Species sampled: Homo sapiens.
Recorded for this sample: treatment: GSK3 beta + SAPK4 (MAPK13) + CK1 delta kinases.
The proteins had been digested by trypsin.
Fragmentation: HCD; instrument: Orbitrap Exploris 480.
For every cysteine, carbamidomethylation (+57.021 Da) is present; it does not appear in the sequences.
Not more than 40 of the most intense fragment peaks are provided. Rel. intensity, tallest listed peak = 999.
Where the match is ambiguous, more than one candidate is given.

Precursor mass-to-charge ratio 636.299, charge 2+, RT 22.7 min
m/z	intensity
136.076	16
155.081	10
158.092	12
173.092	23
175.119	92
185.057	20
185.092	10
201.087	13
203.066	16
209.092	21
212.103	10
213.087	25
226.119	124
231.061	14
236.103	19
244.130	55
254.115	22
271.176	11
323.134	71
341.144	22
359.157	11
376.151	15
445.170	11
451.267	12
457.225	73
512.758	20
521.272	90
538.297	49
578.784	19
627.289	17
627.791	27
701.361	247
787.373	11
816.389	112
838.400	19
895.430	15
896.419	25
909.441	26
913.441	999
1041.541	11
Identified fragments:
mz,ion
136.076,imm. Y
158.092,y1-NH3+
175.119,y1+
185.092,int(PD-CO)
203.066,a2+
213.087,int(PD)
231.061,b2+
244.130,int(DK)
271.176,y2-NH3+
341.144,b3-H2O+
359.157,b3+
376.151,int(PDY)
451.267,y3+
457.225,y7++
512.758,y8-NH3++
521.272,y8++
538.297,y4+
578.784,y9++
627.289,p-H2O++
627.791,p-NH3++
701.361,y5+
816.389,y6+
895.430,y7-H2O+
896.419,y7-NH3+
913.441,y7+
1041.541,y8+
Top candidate: DDKPDYSYLR
ID confidence: 99%
Molecular formula: C56H82N14O20; Explained intensity: 83%; Specificity: one end was not made by the enzyme